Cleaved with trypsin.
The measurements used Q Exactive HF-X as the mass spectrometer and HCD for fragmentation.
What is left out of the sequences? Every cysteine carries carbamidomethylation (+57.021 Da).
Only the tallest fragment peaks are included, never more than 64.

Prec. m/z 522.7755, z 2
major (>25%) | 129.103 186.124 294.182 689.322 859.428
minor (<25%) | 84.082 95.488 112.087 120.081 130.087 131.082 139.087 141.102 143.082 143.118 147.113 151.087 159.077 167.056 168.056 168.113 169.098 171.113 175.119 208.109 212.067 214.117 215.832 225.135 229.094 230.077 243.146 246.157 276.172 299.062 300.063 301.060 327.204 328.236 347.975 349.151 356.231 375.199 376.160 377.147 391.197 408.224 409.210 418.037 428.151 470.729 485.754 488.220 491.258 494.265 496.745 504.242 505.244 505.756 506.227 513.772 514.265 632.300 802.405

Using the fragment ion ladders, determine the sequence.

With a charge of 2+, the precursor at m/z 522.7755 amounts to 1043.536 Da as a neutral molecule.

y ladder, starting at 19.018 for water plus a proton, read from the C-terminus:
y1 175.119: +156.101 = R
y2 246.157: +71.038 = A
y3 375.199: +129.042 = E
y4 504.242: +129.043 = E
y5 632.300: +128.058 = Q
y6 689.322: +57.022 = G
y7 802.405: +113.083 = L/I
y8 859.428: +57.023 = G
Delta mass, final y ion to intact peptide (MH+): 185.12 = a gap that may be G + K (this step gives no order)

The b ions, taken from the N-terminus, build up from a proton (1.007):
b2 186.124: +185.117 = a gap that may be G + K (this step gives no order)
b3 243.146: +57.022 = G
b4 356.231: +113.085 = L/I

These singly charged ions give only part of the sequence: [gap 185.117]GLGQEEAR. Any L could be I.

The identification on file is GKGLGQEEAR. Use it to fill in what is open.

Gap 185.117 -> GK (185.116)
Whole peptide: calculated 1043.536 Da, measured 1043.536.

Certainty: 99%
Peak assignments:
m/z 175.119: y1
m/z 246.157: y2
m/z 375.199: y3
m/z 504.242: y4
m/z 632.300: y5
m/z 689.322: y6
m/z 802.405: y7
m/z 859.428: y8
m/z 494.265: y9^2
m/z 186.124: b2
m/z 243.146: b3
m/z 356.231: b4
m/z 485.754: y9-17^2
m/z 168.113: b2-18
m/z 169.098: b2-17
m/z 225.135: b3-18
m/z 391.197: b8-18^2
m/z 328.236: a4
m/z 513.772: p-18^2
m/z 514.265: p-17^2
m/z 143.118: internal GL-28
m/z 171.113: internal GL
m/z 84.082: imm K-17
m/z 112.087: imm R-17